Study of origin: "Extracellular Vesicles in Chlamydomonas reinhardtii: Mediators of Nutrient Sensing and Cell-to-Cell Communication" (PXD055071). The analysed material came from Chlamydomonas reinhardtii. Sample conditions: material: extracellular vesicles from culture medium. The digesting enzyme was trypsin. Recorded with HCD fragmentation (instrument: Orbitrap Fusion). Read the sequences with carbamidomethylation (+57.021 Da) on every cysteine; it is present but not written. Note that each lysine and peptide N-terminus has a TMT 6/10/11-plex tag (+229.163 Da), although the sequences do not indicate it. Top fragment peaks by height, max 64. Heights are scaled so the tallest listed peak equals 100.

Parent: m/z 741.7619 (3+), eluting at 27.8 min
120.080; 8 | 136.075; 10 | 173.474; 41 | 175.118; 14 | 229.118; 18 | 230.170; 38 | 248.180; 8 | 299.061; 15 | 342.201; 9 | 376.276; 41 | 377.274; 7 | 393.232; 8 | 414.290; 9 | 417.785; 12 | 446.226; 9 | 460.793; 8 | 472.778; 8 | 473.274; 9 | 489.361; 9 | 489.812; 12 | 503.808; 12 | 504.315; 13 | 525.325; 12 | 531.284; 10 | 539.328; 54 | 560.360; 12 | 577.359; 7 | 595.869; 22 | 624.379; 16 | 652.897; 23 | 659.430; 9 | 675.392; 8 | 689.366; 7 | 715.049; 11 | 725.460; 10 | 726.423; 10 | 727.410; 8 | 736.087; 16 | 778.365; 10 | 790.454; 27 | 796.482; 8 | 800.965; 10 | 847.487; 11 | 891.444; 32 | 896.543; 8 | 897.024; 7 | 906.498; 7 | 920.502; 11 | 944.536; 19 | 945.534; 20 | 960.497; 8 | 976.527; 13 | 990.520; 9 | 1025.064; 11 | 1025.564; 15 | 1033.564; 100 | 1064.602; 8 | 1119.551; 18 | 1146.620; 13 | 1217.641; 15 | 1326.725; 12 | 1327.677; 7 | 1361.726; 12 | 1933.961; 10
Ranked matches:
- KQFGSALGGFQLVQER 0.99
Elemental formula: C95[13C]8H165N25[15N]2O27
Calculated mass: 2222.2577 Da
Mass error: +2.8 ppm
Matched intensity: 36%
Bonds covered: 11 of 15
Taxon: Chlamydomonas reinhardtii
Neutral mass: 2222.264 Da
Residues whose order the peaks leave open: K1-F3, G4-S5, Q14-E15
Peak assignments:
imm F 120.08
y_1 175.12
intact tag 230.17
b_5++ 503.81
b_5++ isotope 504.32
y_4 531.28
b_6++ 539.33
b_7++ 595.87
b_8++ 624.38
b_9++ 652.90
b_10++ 726.42
p-NH3+++ 736.09
b_11++ 790.45
b_13++ 896.54
y_8 976.53
b_15++ 1025.06
b_15++ isotope 1025.56
y_10 1146.62
y_11 1217.64
y_13 1361.73